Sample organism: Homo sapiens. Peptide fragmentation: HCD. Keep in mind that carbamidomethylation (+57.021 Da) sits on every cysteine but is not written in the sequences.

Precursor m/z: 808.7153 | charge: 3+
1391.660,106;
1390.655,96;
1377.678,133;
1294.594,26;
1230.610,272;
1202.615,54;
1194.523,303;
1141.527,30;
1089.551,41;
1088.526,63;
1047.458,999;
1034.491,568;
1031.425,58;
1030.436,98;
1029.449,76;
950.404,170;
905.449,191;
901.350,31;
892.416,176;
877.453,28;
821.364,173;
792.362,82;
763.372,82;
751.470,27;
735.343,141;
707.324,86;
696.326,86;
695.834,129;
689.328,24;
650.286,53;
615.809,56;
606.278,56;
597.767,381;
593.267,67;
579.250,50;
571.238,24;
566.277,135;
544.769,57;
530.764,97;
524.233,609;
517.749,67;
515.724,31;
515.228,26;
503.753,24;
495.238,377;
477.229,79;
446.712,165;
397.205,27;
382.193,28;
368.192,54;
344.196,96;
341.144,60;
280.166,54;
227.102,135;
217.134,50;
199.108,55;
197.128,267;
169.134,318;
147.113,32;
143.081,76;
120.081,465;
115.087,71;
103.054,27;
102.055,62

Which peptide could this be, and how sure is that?
AAPSDHGVGIEPVFPENTENSEK (confidence 99%)

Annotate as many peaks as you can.
102.055 (Imm-E) | 115.087 (a2) | 120.081 (Imm-F) | 143.081 (b2) | 147.113 (y1) | 169.134 (internal PV-28) | 197.128 (internal PV) | 199.108 (internal EP-28) | 227.102 (internal EP) | 341.144 (internal PEN) | 344.196 (internal PVF) | 397.205 (internal GIEP) | 477.229 (y4) | 515.228 (y9-18^2+) | 515.724 (y9-17^2+) | 517.749 (b11^2+) | 524.233 (y9^2+) | 566.277 (b12^2+) | 571.238 (internal PENTE) | 579.250 (b6) | 593.267 (internal PSDHGV) | 597.767 (y10^2+) | 606.278 (y5) | 615.809 (b13^2+) | 695.834 (y12^2+) | 707.324 (y6) | 735.343 (b8) | 792.362 (b9) | 821.364 (y7) | 877.453 (a10) | 905.449 (b10) | 950.404 (y8) | 1029.449 (y9-18) | 1030.436 (y9-17) | 1034.491 (b11) | 1047.458 (y9) | 1141.527 (y21^2+) | 1194.523 (y10) | 1202.615 (a13) | 1230.610 (b13) | 1377.678 (b14) | 1390.655 (y12) | 1391.660 (y12 13C)